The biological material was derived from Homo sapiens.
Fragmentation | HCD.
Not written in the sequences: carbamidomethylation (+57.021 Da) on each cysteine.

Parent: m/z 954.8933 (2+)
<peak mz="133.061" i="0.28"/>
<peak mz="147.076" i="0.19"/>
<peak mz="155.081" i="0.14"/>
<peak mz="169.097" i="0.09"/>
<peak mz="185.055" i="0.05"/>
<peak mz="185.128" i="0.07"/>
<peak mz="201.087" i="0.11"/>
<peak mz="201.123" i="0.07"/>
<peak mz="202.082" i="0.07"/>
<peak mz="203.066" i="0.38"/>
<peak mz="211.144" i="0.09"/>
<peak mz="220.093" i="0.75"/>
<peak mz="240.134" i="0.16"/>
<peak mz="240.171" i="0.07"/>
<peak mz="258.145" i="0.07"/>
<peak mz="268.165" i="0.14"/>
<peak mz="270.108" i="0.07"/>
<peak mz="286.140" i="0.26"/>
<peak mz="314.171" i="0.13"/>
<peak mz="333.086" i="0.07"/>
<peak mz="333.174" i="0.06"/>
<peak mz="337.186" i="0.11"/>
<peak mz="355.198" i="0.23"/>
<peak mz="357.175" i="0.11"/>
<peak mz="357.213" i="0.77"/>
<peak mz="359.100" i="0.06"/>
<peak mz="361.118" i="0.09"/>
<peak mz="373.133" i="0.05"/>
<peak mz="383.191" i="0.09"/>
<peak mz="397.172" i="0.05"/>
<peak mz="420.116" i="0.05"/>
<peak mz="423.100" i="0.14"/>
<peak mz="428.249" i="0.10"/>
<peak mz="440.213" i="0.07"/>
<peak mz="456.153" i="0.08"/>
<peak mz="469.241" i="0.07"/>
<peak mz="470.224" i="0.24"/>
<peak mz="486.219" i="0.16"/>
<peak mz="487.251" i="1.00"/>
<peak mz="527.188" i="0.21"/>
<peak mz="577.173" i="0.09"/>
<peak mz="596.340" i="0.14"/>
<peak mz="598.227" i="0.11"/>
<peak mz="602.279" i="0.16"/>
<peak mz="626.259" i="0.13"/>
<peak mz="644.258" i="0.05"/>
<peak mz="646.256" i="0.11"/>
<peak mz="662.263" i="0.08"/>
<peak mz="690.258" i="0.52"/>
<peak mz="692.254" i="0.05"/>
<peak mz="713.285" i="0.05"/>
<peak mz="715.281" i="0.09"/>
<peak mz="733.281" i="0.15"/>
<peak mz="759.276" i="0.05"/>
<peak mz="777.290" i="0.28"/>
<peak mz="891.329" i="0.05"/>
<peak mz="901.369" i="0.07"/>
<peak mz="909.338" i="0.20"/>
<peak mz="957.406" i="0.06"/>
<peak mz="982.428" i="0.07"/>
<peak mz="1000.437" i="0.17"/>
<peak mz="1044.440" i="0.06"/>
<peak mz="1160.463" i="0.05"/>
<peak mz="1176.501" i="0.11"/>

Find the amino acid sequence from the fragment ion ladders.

The neutral mass is 1907.772 Da for the 2+ precursor at m/z 954.8933.

Stepping through the y ions from the C-terminus, beginning from water plus a proton (19.018):
y1 133.061: +114.043 = N
y2 220.093: +87.032 = S
y3 333.174: +113.081 = L/I
y5 487.251: +154.077 = perhaps G + P (order unknown)
y6 602.279: +115.028 = D
y8 909.338: +307.059 = perhaps C(+57.02) + M(+15.99) (order unknown)
y? 1176.501: +267.163 = a gap, left open
Remainder from the last y ion to MH+: 732.28 = a gap, left open

b series, reading in from the N-terminus, initial value a proton (1.007):
b? 286.140: +285.133 = perhaps E + R, or V + W (order unknown)
b? 357.175: +71.035 = A
b? 486.219: +129.044 = E
b? 646.256: +160.037 = C(+57.02)
b? 733.281: +87.025 = S
b? 901.369: +168.088 = perhaps A + P (order unknown)
b? 1000.437: +99.068 = V
b? 1160.463: +160.026 = C(+57.02)

Joining the ladders at b 1160.463 and y 602.279: 147.04 = M(+15.99)

Combined: {285.133}AECS{168.088}VCM[Oxidation]D{154.077}LSN. These steps give only the mass of each gap. Leu and Ile weigh the same, so both are written L.

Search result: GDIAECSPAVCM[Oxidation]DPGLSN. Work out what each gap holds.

GDI weighs 285.132, for the gap of 285.133.
PA weighs 168.090, for the gap of 168.088.
PG weighs 154.074, for the gap of 154.077.
Peptide mass: 1907.770 Da (calculated).

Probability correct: 99%
Peaks accounted for:
m/z 487.251: y5
m/z 220.093: y2
m/z 690.258: int. PAVCM[Oxidation]D
m/z 203.066: y2-NH3
m/z 133.061: y1
m/z 286.140: b3
m/z 470.224: y5-NH3
m/z 355.198: int. SPAV
m/z 909.338: y8
m/z 1000.437: b10
m/z 602.279: y6
m/z 486.219: b5
m/z 733.281: b7
m/z 423.100: int. CM[Oxidation]D
m/z 155.081: int. PG
m/z 268.165: int. PAV
m/z 314.171: int. IAE
m/z 646.256: b6
m/z 201.087: int. AE
m/z 357.175: b4
m/z 1176.501: y11
m/z 361.118: int. AEC
m/z 169.097: int. PA
m/z 383.191: int. DPGL
m/z 469.241: y5-H2O
m/z 270.108: int. DPG
m/z 258.145: a3
m/z 982.428: b10-H2O
m/z 185.128: int. IA
m/z 201.123: int. LS
m/z 202.082: y2-H2O
m/z 901.369: b9
m/z 333.174: y3
m/z 891.329: y8-H2O
m/z 1160.463: b11